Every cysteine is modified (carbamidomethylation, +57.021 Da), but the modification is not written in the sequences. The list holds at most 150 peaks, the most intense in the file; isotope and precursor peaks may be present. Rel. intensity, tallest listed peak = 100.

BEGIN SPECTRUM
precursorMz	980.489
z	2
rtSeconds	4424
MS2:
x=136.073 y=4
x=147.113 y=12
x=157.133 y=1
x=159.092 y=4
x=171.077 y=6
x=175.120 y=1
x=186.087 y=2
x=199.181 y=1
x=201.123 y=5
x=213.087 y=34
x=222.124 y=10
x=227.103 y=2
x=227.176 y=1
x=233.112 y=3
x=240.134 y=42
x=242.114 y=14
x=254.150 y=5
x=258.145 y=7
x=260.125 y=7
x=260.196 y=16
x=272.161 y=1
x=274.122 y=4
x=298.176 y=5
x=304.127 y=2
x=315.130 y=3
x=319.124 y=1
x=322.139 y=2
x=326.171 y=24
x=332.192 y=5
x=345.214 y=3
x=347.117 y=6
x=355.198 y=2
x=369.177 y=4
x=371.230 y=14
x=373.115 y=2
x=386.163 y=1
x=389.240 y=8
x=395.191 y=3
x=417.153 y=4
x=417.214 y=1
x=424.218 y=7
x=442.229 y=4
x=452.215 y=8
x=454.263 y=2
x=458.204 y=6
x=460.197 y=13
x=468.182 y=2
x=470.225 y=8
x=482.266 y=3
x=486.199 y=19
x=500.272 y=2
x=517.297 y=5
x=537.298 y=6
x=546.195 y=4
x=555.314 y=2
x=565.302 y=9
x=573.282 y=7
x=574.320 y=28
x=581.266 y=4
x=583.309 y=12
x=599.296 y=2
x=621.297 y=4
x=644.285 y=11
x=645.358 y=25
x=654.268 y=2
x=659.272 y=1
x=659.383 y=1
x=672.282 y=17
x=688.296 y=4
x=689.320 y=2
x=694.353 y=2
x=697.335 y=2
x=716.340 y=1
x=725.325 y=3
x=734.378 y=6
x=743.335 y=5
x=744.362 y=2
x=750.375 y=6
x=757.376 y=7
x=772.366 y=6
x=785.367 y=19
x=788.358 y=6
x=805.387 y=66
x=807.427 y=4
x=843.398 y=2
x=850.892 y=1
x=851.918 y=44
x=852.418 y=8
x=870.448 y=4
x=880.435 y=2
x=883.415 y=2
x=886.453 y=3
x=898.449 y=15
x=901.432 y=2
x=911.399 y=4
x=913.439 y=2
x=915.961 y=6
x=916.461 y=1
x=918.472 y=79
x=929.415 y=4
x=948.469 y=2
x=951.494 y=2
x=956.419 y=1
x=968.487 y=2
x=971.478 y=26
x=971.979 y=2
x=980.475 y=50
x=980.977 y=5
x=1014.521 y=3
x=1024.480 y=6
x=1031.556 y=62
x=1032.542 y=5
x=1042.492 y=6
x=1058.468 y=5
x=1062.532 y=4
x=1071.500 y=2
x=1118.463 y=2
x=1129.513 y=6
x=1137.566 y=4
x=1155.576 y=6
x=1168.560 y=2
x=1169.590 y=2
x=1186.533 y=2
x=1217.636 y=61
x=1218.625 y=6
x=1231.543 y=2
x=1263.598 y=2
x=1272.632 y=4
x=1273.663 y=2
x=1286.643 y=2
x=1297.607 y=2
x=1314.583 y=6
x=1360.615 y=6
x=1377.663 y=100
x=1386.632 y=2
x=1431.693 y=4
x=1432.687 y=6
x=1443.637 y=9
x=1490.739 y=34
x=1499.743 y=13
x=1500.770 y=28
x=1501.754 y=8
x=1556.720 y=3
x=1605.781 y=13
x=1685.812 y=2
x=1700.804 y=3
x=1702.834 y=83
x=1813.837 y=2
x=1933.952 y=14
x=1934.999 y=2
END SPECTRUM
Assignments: 147.11: y1 +K, 260.20: y2 +L, 389.24: y3 +E, 517.30: y4 +Q, 574.32: y5 +G, 645.36: y6 +A, 805.39: y7 +C, 918.47: y8 +L, 1031.56: y9 +L, 1217.64: y10 +W, 1377.66: y11 +C, 1490.74: y12 +I, 1605.78: y13 +D, 1702.83: y14 +P, 851.92: y14 2+, 915.96: y15 2+ +K, 258.15: b2 +EK, 355.20: b3 +P, 470.23: b4 +D, 583.31: b5 +I, 743.34: b6 +C, 929.42: b7 +W, 1042.49: b8 +L, 1155.58: b9 +L, 850.89: b14 2+, 1813.84: b15 +L, 371.23: y3-H2O, 500.27: y4-NH3, 788.36: y7-NH3, 901.43: y8-NH3, 1014.52: y9-NH3, 1685.81: y14-NH3, 843.40: y14-NH3 2+, 240.13: b2-H2O, 452.22: b4-H2O, 565.30: b5-H2O, 725.33: b6-H2O, 911.40: b7-H2O, 1024.48: b8-H2O, 1137.57: b9-H2O, 1297.61: b10-H2O, 442.23: a4, 555.31: a5, 971.48: precursor-H2O 2+, 186.09: int GQ, 199.18: int LL-CO, 213.09: int PD, 227.18: int LL, 274.12: int IC, 315.13: int GQE, 319.12: int CW-CO, 326.17: int PDI, 347.12: int CW, 417.15: int CAGQ, 454.26: int KPDI, 486.20: int PDIC, 573.28: int ICWL, 672.28: int PDICW, 785.37: int PDICWL, 159.09: Imm-W, 852.42: y14 2+ iso1, 916.46: y15 2+ iso1, 971.98: precursor-H2O 2+ iso1
Best match: EKPDICWLLCAGQELK
P(correct): 99%
Elemental formula: C86H138N22O26S2
Monoisotopic mass: 1958.9594 Da
Share of listed intensity explained: 70%
Protein: Uncharacterized protein (SMACR_05197, A0A8S8ZSJ1)
Organism: Sordaria macrospora
Measured neutral mass: 1958.963 Da
Order taken from the database: none

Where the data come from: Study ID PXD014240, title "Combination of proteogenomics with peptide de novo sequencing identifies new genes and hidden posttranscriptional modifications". The sample under study is from Sordaria macrospora. Recorded for this sample: strain: R19027 (wild type); genotype: wild type; genome: PRJNA391581; material: mycelium; time: 7 days; medium: BMM liquid medium; method: trypsin digestion, pH 8. Protein cleavage by trypsin.